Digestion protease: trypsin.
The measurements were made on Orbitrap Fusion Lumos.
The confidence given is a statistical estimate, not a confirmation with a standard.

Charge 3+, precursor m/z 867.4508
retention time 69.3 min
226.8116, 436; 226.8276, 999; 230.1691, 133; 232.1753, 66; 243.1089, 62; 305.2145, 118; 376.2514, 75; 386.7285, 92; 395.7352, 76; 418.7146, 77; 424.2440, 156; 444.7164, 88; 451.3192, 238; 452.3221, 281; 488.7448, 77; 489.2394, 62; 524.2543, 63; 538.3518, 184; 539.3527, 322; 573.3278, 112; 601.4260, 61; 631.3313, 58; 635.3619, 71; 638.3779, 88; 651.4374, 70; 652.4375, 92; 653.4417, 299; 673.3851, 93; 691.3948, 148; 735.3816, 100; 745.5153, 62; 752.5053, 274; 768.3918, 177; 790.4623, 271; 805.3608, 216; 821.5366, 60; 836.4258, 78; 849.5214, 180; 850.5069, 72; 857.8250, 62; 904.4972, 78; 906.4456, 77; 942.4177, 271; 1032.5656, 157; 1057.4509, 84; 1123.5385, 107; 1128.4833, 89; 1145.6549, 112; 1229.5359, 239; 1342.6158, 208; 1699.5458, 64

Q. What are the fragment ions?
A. 805.3608: y7, 942.4177: y8, 1057.4509: y9, 1128.4833: y10, 1229.5359: y11, 1342.6158: y12, 376.2514: b1, 691.3948: b4, 790.4623: b5, 904.4972: b7, 1032.5656: b8, 1145.6549: b9, 673.3851: b4-H2O, 243.1089: internal GGQ, 305.2145: cleaved tag

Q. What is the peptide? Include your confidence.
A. {"(tmtpro)-AVESVGGQLLITADHGNAEQMR": "99%"}

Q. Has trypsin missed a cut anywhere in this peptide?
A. Missed cleavages: none.

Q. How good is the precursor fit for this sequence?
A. Theory gives m/z 867.4522; the error is then -1.7 ppm.

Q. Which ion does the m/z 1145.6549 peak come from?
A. m/z 1145.6549 is b9: the first 9 residues (AVESVGGQL), charge 1+.